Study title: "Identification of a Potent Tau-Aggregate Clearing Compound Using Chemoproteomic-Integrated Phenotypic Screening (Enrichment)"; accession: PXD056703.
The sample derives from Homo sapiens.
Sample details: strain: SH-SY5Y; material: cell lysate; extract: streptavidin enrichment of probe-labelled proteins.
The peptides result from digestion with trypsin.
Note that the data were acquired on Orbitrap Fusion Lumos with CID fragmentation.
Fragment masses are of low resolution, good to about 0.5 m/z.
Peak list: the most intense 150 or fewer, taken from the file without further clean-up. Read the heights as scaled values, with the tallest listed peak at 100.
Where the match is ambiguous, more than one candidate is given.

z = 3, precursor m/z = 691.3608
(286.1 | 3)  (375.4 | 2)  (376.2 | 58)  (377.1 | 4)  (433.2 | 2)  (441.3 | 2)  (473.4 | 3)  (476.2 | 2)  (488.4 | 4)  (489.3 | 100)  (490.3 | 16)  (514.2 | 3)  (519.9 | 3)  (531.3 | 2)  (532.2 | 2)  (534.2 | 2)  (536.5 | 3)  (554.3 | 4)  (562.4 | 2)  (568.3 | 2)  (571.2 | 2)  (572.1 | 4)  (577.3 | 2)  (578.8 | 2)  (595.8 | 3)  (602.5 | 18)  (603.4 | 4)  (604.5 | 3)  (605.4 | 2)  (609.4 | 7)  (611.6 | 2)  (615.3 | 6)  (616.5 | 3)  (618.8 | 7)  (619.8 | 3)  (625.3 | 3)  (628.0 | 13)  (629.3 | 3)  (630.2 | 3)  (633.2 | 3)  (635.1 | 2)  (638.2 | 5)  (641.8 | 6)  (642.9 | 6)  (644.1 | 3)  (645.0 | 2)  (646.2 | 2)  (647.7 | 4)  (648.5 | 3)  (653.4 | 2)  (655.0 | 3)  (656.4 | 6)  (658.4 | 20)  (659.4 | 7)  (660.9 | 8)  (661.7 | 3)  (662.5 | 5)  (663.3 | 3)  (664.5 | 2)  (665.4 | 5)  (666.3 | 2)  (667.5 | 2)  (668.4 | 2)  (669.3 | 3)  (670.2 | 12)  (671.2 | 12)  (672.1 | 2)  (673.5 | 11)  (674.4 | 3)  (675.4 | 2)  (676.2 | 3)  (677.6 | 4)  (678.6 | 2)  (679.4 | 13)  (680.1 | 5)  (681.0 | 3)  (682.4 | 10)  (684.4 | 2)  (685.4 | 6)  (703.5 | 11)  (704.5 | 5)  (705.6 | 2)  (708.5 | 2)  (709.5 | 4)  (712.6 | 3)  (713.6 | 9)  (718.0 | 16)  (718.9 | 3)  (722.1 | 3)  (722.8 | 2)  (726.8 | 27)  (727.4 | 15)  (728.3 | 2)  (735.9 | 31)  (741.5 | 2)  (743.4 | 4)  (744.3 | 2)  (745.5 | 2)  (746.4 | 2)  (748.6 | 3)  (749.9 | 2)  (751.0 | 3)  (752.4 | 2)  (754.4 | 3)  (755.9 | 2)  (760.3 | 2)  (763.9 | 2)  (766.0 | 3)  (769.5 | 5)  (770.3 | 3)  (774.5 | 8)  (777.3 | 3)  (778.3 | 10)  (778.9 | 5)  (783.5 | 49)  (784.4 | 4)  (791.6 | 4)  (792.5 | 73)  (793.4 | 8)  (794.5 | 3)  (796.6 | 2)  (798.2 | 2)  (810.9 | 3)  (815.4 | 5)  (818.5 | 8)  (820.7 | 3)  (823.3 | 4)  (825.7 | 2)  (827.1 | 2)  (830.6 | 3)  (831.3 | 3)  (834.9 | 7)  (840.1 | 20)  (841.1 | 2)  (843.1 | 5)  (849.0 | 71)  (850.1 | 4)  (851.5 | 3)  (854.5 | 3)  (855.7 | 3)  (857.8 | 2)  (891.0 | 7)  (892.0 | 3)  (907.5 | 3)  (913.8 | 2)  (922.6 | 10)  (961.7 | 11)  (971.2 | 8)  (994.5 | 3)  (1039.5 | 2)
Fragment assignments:
  376.2 y1 +K[+229.1629]
  489.3 y2 +L
  602.5 y3 +L
  703.5 y4 +T
  818.5 y5 +D
  922.6 y15++
  971.2 y16++ +P
  628.0 b12++
  735.9 b14++ +DT
  792.5 b15++ +L
  726.8 b14-H2O++
  783.5 b15-H2O++
  658.4 a6
  840.1 b16-H2O++ or y14-H2O++
  849.0 b16++ or y14++
  377.1 y1 M+1
  490.3 y2 M+1
  603.4 y3 M+1
  704.5 y4 M+1
Likeliest peptide: MPFPVNHGASSEDTLLK[+229.1629]
Probability: 0.99
Next best: n/a
Mods: a TMT 6/10/11-plex tag on K17; Chemical formula: C89[13C]4H147N22[15N]O28S; Precursor mass error: -0.3 ppm; Matched intensity: 51%; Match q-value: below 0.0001; Species: Homo sapiens; Stretches of unproven order: F3-E12